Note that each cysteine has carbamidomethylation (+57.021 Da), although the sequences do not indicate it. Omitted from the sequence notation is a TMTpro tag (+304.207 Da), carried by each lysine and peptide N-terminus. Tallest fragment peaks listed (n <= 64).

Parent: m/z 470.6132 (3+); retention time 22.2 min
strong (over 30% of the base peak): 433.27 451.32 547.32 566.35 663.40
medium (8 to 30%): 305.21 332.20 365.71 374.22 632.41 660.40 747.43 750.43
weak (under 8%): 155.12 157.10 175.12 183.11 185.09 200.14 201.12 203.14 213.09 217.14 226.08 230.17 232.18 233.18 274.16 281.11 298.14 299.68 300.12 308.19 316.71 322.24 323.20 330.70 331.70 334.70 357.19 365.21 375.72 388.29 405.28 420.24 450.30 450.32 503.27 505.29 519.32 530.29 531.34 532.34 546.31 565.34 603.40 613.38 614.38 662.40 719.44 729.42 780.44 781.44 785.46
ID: QNISPDK
Confidence in the match: confident
Species: Mus musculus
Assignments: y1 451.32, y2 566.35, y3 663.40, y3^2 332.20, y4 750.43, y4^2 375.72, b1 433.27, b2 547.32, b3 660.40, b4 747.43, y3-H2O^2 323.20, b2-NH3 530.29, b4-H2O 729.42, a1 405.28, a2 519.32, a3 632.41, a4 719.44, internal-SP-CO 157.10, internal-IS-H2O 183.11, internal-SP 185.09, internal-IS 201.12, internal-PD 213.09, internal-SPD 300.12, cleaved tag 305.21

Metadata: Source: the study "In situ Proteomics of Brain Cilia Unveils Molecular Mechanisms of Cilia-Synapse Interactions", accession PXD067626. The sample comes from Mus musculus. Experimental condition: extract: streptavidin-enriched biotinylated proteins; fraction: fraction 6. Protein digestion was performed with trypsin. Fragmentation = HCD.